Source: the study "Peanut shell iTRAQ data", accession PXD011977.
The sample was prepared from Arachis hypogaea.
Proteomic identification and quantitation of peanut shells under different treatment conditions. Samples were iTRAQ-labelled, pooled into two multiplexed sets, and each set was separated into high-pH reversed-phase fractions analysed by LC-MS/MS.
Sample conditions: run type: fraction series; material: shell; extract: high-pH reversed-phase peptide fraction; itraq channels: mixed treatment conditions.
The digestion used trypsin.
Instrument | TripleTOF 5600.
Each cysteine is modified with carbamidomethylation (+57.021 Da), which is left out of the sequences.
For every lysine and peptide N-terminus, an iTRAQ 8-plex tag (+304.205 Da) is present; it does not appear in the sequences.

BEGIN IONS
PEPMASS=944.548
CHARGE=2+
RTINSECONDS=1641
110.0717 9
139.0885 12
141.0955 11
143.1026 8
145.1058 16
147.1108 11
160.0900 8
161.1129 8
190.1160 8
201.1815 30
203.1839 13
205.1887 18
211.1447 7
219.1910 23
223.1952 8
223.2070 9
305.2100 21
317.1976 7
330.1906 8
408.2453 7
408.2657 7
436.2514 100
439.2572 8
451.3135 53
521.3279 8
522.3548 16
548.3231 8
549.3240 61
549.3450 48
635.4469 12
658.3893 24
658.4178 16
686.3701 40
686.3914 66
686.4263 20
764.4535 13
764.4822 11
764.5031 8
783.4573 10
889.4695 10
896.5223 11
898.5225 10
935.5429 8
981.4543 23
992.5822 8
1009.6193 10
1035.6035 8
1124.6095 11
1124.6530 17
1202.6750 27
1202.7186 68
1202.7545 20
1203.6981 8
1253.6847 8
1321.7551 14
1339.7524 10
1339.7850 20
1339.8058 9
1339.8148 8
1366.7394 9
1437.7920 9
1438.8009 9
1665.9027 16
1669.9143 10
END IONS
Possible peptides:
  MIHPIIDELAK (99%)
Calculated mass: 1887.1113 Da | Explained intensity: 51% | Species: Arachis hypogaea | Observed mass: 1887.081 Da | Order not shown by the fragments: none
Explained peaks: 451.3135 y1; 522.3548 y2; 635.4469 y3; 764.4822 y4; 992.5822 y6; 1202.7186 y8; 1339.7850 y9; 436.2514 b1; 549.3450 b2; 686.3914 b3; 783.4573 b4; 896.5223 b5; 1009.6193 b6; 1124.6530 b7; 1253.6847 b8; 1437.7920 b10; 1321.7551 y9-H2O; 408.2657 a1; 658.3893 a3; 935.5429 p-H2O²⁺; 211.1447 PI internal; 439.2572 PIID internal; 110.0717 immonium H; 305.2100 cleaved tag; 1438.8009 b10 iso1